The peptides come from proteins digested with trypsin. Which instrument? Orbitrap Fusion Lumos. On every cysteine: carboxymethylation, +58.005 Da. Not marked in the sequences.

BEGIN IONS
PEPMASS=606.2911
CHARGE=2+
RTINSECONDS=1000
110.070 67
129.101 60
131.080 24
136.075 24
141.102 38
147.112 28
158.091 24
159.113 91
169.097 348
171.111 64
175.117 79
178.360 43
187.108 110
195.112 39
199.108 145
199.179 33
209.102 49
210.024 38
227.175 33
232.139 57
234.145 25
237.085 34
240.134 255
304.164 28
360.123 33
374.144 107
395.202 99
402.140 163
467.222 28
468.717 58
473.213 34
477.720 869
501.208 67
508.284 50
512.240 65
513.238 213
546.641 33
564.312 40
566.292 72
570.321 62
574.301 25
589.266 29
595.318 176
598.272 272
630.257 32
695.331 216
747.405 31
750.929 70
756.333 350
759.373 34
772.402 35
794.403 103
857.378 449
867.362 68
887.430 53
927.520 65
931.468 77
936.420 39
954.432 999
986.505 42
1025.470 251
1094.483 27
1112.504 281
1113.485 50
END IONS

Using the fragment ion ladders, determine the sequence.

The neutral mass is 1210.568 Da for the 2+ precursor at m/z 606.2911.

y-ion series, C-terminus onward, starting at 19.018 (water plus a proton):
y1 175.117: +156.099 = R
y2 232.139: +57.022 = G
y3 395.202: +163.063 = Y
y4 508.284: +113.082 = L/I
y5 595.318: +87.034 = S
y6 756.333: +161.015 = C(+58.01)
y7 857.378: +101.045 = T
y8 954.432: +97.054 = P
y9 1025.470: +71.038 = A
y10 1112.504: +87.034 = S
From the last y ion to the intact peptide (MH+): 99.07 = V

Peptide: VSAPTCSIYGR | calculated mass: 1210.565 Da. Caveat: nothing in these steps tells L from I.

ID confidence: 99%
Assigned peaks: 136.075 (immonium Y) | 158.091 (y1-NH3+) | 159.113 (a2+) | 169.097 (b2-H2O+) | 171.111 (int PT-CO) | 175.117 (y1+) | 187.108 (b2+) | 199.108 (int PT) | 232.139 (y2+) | 240.134 (b3-H2O+) | 360.123 (int PTC) | 395.202 (y3+) | 468.717 (y8-H2O++) | 477.720 (y8++) | 508.284 (y4+) | 513.238 (y9++) | 595.318 (y5+) | 756.333 (y6+) | 857.378 (y7+) | 936.420 (y8-H2O+) | 954.432 (y8+) | 1025.470 (y9+) | 1094.483 (y10-H2O+) | 1112.504 (y10+)